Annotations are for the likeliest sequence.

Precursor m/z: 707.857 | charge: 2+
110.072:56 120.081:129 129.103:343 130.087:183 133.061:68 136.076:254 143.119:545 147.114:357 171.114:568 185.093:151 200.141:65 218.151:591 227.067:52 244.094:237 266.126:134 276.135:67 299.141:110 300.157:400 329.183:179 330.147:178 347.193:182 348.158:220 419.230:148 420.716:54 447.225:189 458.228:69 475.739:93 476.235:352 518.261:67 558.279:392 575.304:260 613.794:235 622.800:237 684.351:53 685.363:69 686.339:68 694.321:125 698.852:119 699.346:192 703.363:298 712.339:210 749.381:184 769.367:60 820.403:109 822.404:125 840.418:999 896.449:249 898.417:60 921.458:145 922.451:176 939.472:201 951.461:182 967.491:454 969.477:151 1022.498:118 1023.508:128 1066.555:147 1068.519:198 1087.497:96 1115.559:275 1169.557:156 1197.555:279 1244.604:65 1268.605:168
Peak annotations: 147.114 (y1 +K); 218.151 (y2 +A); 347.193 (y3 +E); 476.235 (y4 +E); 575.304 (y5 +V); 703.363 (y6 +Q); 840.418 (y7 +H); 420.716 (y7²⁺); 1115.559 (y9 +FQ); 558.279 (y9²⁺); 1244.604 (y10 +E); 622.800 (y10²⁺); 171.114 (b2 +GL); 300.157 (b3 +E); 447.225 (b4 +F); 712.339 (b6 +QH); 939.472 (b8 +QV); 1068.519 (b9 +E); 1197.555 (b10 +E); 1268.605 (b11 +A); 129.103 (y1-H2O); 130.087 (y1-NH3); 200.141 (y2-H2O); 329.183 (y3-H2O); 458.228 (y4-H2O); 686.339 (y6-NH3); 951.461 (y8-NH3); 475.739 (y8-H2O²⁺); 613.794 (y10-H2O²⁺); 348.158 (b6-NH3²⁺); 921.458 (b8-H2O); 922.451 (b8-NH3); 143.119 (a2); 419.230 (a4); 684.351 (a6); 1169.557 (a10); 698.852 (precursor-H2O²⁺); 699.346 (precursor-NH3²⁺); 266.126 (internal QH); 276.135 (internal FQ); 518.261 (internal LEFQ); 110.072 (Imm-H); 120.081 (Imm-F)
Possible sequences:
  GLEFQHQVEEAK	99%
Modified residues: none | Molecular formula: C62H95N17O21 | Explained intensity: 76% | Protein's organism: Homo sapiens | Observed mass: 1413.699 Da | Order not shown by the fragments: G1-L2

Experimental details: Derived from Homo sapiens. How were the ions fragmented? By HCD.